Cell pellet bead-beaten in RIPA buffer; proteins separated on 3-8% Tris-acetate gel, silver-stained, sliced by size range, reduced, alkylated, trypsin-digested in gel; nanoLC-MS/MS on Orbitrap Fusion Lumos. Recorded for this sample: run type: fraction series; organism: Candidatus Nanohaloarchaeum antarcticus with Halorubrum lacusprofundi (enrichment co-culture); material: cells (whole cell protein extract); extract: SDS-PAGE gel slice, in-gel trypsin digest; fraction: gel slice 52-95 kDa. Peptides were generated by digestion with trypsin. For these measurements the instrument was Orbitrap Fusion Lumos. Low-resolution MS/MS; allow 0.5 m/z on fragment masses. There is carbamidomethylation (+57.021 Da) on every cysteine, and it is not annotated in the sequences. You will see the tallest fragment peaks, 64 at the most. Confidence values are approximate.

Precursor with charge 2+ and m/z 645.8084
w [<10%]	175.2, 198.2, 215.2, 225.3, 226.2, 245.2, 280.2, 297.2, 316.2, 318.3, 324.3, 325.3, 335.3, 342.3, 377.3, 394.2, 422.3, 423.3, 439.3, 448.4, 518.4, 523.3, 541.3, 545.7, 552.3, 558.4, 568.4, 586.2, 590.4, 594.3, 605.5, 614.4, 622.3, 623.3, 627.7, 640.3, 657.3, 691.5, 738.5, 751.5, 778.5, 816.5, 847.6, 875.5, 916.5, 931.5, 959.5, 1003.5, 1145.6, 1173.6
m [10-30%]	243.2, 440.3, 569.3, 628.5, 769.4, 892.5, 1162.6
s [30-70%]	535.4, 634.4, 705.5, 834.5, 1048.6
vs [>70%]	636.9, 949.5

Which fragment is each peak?
175.2  y1
215.2  a2
225.3  b2-18
226.2  b2-17
243.2  b2
318.3  y2-17
324.3  b3-18
325.3  b3-17
335.3  y2
342.3  b3
439.3  b4-18
440.3  b4-17
448.4  y3
518.4  y4-17
535.4  y4
558.4  a5
568.4  b5-18
569.3  b5-17
586.2  b5
634.4  y5
636.9  prec-18^2+
640.3  b6-17
657.3  b6
705.5  y6
738.5  b7-18
816.5  y7-18
834.5  y7
931.5  y8-18
949.5  y8
1048.6  y9
1145.6  y10-17
1162.6  y10

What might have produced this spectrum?
- QNVDEAVSLCR, probability 0.99

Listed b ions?
b2, b3, b5 and b6.